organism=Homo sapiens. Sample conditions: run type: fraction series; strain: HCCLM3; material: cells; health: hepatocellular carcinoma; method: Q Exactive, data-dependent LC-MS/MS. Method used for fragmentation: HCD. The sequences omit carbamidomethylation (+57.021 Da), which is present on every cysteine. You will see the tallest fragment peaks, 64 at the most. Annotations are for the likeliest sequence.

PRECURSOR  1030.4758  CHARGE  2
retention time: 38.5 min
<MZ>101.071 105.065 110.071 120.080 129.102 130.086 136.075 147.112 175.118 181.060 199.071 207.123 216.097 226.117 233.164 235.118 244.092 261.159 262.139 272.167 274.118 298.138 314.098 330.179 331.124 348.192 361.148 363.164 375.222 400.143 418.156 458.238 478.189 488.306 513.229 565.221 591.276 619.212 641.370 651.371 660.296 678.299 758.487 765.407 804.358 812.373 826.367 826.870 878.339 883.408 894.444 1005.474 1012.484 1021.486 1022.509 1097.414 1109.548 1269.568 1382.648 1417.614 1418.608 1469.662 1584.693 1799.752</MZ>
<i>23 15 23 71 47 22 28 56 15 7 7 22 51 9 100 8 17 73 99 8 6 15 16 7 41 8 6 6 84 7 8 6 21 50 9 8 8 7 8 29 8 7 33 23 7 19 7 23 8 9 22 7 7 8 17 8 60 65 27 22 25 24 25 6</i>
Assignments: 101.071 -> immonium Q; 120.080 -> immonium F; 129.102 -> y1-H2O; 130.086 -> y1-NH3; 136.075 -> immonium Y; 147.112 -> y1; 216.097 -> int(SQ); 233.164 -> a2; 244.092 -> int(QD); 261.159 -> b2; 262.139 -> y2; 274.118 -> int(LC); 330.179 -> b3-H2O; 331.124 -> int(SQD); 348.192 -> b3; 363.164 -> int(FSQ); 375.222 -> y3; 418.156 -> int(SQDS); 458.238 -> b4-H2O; 478.189 -> int(FSQD); 488.306 -> y4; 591.276 -> b5; 651.371 -> y5; 660.296 -> b6-H2O; 678.299 -> b6; 765.407 -> y6; 894.444 -> y7; 1005.474 -> y8-NH3; 1021.486 -> precursor-H2O^2; 1022.509 -> y8; 1109.548 -> y9; 1269.568 -> y10; 1382.648 -> y11; 1469.662 -> y12; 1584.693 -> y13
Possible identities:
* IFSQDSLCSQENYIIDK - 90%
Molecular formula: C89H138N22O32S
Error: -9.6 ppm
Explained intensity: 76%
Backbone bonds with an ion: 15 of 16
Organism: Homo sapiens